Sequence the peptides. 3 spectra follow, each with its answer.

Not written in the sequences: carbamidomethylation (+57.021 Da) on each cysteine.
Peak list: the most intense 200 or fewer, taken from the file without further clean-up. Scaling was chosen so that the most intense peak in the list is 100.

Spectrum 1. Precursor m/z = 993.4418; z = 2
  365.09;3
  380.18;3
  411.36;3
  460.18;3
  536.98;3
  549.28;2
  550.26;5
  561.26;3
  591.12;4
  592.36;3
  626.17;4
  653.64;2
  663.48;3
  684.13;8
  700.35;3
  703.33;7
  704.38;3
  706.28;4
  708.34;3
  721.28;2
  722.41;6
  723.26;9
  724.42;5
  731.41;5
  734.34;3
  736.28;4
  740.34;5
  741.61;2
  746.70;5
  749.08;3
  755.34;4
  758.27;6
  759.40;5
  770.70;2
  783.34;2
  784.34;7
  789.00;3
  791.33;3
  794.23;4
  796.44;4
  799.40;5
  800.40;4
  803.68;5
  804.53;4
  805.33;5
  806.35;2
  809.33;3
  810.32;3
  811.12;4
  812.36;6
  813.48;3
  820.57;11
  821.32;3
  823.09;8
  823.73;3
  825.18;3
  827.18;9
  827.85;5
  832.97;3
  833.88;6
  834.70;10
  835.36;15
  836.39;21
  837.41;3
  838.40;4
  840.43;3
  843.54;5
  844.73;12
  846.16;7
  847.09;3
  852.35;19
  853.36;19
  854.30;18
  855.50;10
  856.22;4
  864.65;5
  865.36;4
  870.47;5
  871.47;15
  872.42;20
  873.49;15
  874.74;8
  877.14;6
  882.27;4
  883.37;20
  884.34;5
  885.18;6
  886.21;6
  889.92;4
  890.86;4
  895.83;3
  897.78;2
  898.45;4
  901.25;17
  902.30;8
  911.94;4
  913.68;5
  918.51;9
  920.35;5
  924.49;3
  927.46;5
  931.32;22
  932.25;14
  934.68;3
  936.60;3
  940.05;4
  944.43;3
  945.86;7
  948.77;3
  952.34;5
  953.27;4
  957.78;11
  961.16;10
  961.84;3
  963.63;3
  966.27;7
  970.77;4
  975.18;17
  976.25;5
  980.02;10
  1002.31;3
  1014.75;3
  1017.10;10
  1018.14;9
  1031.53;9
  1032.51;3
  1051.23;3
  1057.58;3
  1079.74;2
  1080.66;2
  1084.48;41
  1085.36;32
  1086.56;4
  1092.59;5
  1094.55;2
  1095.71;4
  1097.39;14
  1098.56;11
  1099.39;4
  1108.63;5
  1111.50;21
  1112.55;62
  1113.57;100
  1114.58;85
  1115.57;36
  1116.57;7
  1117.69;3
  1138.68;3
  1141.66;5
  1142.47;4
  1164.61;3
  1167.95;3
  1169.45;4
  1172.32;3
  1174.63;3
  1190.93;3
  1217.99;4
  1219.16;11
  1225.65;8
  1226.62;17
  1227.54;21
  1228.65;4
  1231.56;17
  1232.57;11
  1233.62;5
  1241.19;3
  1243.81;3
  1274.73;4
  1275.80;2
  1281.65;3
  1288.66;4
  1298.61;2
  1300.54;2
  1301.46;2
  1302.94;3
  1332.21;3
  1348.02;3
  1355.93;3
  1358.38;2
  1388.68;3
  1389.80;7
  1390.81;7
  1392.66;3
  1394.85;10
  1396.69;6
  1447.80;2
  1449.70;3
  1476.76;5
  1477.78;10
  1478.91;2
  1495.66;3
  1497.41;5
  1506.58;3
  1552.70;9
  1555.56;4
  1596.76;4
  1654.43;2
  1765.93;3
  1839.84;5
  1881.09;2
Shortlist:
  DVFAGTYM(ox)PSTDFTGGFR with an M+1 precursor: 90%
Modified residues: oxidation on M8
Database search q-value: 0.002
Observed mass: 1984.869 Da (M+1 peak)
Residues the ladder does not order: D1-A4, T6-Y7, P9-T11, F13-R18
Ion assignments: 736.28 = b7-H2O; 799.40 = y7; 883.37 = b8-H2O or y8-NH3; 901.25 = b8; 902.30 = b8 M+1; 1084.48 = y10; 1231.56 = y11; 1232.57 = y11 M+1; 1301.46 = b12; 1495.66 = y13; 1552.70 = y14

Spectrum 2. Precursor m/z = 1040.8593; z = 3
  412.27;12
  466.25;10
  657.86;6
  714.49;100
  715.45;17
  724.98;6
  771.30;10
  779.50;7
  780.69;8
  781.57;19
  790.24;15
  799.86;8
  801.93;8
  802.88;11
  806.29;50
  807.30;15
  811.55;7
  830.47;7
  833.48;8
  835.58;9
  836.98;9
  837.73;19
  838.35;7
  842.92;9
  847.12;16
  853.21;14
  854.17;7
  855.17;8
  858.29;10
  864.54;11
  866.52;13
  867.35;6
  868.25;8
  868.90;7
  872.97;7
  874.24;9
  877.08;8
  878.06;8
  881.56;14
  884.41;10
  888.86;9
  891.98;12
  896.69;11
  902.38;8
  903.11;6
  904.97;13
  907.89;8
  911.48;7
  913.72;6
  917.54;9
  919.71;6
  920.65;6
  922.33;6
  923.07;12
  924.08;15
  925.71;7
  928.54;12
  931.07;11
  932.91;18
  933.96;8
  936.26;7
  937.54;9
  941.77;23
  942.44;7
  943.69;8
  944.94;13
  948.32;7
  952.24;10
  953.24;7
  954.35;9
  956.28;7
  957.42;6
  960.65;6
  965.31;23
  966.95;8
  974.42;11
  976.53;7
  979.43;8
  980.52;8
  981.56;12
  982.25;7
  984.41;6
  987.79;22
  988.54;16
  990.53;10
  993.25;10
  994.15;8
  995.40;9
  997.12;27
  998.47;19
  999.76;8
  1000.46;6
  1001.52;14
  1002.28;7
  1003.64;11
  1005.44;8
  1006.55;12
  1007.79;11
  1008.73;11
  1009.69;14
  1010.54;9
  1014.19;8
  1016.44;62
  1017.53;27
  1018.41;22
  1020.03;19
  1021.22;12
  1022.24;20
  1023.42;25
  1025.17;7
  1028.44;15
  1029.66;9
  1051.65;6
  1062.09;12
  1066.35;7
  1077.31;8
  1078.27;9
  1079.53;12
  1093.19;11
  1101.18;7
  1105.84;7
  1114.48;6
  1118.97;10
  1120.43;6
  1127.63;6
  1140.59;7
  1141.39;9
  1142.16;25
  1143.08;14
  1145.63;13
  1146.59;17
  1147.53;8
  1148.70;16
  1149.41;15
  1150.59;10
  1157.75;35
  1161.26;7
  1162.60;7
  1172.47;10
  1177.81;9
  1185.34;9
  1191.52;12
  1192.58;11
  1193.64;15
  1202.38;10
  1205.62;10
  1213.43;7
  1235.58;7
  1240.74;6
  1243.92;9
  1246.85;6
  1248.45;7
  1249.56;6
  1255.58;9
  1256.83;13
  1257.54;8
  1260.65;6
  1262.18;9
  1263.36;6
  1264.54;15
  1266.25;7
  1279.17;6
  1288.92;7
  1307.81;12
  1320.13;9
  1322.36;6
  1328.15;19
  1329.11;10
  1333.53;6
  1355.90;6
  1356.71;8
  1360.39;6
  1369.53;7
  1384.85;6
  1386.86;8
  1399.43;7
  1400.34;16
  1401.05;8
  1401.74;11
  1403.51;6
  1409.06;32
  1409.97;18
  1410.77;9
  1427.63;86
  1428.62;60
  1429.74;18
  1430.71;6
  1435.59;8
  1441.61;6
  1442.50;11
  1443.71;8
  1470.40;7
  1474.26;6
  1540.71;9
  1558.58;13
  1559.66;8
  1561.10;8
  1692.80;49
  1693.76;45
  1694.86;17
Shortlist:
  GHLTVAAAEDLIDESGLPGQEPLPSGVGSFR with an M+1 precursor: 90%
Modified residues: none
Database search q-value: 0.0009
Observed mass: 3119.556 Da (M+1 peak)
Residues the ladder does not order: G1-A7, A8-I12, D13-E14, S15-G16, P18-G19, P22-L23, P24-V27, G28-R31
Ion assignments: 466.25 = y4; 714.49 = y14^2; 806.29 = y8; 807.30 = y8 M+1; 842.92 = y17^2; 847.12 = b17^2; 902.38 = y9-NH3; 924.08 = b19^2; 965.31 = b10 or y19^2; 998.47 = y10-H2O; 1016.44 = y10; 1017.53 = y10 M+1; 1145.63 = y11; 1157.75 = b23^2; 1191.52 = b12; 1192.58 = b12 M+1; 1235.58 = y24^2; 1255.58 = y12-H2O; 1427.63 = y14; 1428.62 = y14 M+1; 1435.59 = b14; 1540.71 = y15; 1692.80 = b17; 1693.76 = b17 M+1

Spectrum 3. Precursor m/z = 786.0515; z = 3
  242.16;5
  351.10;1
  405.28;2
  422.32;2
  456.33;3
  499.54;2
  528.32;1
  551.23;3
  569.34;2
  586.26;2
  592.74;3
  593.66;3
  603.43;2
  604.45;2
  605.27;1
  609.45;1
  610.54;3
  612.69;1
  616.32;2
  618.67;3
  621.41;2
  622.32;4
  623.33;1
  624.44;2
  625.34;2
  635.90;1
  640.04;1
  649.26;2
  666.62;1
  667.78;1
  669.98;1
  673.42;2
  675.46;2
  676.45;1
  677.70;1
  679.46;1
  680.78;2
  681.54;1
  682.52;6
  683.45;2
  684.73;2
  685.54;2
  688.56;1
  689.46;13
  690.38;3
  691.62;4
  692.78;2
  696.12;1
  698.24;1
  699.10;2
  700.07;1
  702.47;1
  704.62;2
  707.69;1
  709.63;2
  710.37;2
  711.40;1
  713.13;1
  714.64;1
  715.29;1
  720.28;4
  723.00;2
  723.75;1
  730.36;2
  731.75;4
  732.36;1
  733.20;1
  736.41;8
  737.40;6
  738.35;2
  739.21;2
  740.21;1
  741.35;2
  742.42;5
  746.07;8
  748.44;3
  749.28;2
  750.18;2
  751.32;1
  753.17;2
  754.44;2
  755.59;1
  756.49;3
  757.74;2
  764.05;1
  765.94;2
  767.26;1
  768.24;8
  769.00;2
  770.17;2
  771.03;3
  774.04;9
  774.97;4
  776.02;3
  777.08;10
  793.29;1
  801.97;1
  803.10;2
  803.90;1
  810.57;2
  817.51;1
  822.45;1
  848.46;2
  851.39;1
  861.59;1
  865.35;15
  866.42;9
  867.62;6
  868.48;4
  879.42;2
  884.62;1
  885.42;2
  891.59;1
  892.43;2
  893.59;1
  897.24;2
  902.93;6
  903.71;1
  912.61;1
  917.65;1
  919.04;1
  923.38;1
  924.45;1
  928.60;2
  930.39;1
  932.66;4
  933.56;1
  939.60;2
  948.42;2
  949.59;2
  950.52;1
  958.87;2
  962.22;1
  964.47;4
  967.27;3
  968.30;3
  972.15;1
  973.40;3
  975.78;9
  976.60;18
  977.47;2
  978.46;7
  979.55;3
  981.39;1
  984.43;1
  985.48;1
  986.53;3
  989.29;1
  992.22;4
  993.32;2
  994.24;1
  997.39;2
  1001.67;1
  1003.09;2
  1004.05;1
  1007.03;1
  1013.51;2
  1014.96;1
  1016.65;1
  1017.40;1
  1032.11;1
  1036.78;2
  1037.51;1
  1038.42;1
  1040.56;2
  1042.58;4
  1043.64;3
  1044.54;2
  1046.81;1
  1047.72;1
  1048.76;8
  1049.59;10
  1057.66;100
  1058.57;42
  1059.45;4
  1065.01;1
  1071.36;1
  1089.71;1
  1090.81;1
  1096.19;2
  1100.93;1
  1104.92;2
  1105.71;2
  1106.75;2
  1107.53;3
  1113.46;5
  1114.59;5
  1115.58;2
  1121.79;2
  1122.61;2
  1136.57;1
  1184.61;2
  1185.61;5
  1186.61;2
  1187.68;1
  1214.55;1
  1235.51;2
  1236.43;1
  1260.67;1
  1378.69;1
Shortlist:
  LQYSEEELKQEIENAEAGFK with an M+1 precursor: 99%
Modified residues: none
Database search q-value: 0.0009
Observed mass: 2355.133 Da (M+1 peak)
Residues the ladder does not order: L1-Q2, S4-L8, K9-Q10, E16-A17, G18-K20
Ion assignments: 242.16 = b2; 551.23 = y5; 622.32 = y6; 623.33 = y6 M+1; 682.52 = y12^2; 689.46 = b11^2; 736.41 = y7; 746.07 = b12^2; 810.57 = b13^2; 865.35 = y8; 866.42 = y8 M+1; 902.93 = b15^2; 975.78 = y17^2; 978.46 = y9; 979.55 = y9 M+1; 1003.09 = b17^2; 1057.66 = y18^2; 1107.53 = y10

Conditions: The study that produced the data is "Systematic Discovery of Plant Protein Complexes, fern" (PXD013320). The biological material was derived from Ceratopteris richardii. Native protein complexes of fern (Ceratopteris richardii) frond extract were separated by size exclusion chromatography to profile co-fractionating proteins. Runs are consecutive fractions of a single separation, with no treatment comparison. Digest: trypsin. Tandem mass spectra were obtained on Orbitrap Fusion. Low-resolution MS/MS; allow 0.5 m/z on fragment masses.